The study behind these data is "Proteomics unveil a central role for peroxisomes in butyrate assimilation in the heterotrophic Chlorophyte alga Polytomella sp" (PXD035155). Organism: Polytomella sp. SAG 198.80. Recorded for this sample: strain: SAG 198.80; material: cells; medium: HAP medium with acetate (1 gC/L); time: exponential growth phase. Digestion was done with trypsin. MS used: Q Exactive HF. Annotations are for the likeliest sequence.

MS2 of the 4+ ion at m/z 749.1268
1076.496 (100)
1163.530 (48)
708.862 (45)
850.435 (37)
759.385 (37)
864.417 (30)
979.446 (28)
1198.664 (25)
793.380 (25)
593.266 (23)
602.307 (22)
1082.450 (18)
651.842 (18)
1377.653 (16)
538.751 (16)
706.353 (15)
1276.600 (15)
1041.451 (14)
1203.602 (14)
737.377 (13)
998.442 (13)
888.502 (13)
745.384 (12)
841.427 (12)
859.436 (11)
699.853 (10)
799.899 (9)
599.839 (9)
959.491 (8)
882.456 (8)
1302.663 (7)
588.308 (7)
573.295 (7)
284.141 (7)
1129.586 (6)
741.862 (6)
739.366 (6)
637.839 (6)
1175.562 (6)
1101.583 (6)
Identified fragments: 593.266 (y6+), 706.353 (y7+), 793.380 (y8+), 864.417 (y9+), 979.446 (y10+), 1076.496 (y11+), 538.751 (y11++), 1163.530 (y12+), 1276.600 (y13+), 1377.653 (y14+), 1203.602 (b11+), 602.307 (b11++), 1302.663 (b12+), 651.842 (b12++), 708.862 (b13++), 759.385 (b14++), 859.436 (b16++), 573.295 (b16+++), 959.491 (b18++), 699.853 (b13-H2O++), 799.899 (b15-H2O++), 850.435 (b16-H2O++)
Call: KLFDLAGHTGYVNTVTISPDASLC(+71.04)ASGGK [0.35]
Observed mass: 2992.478 Da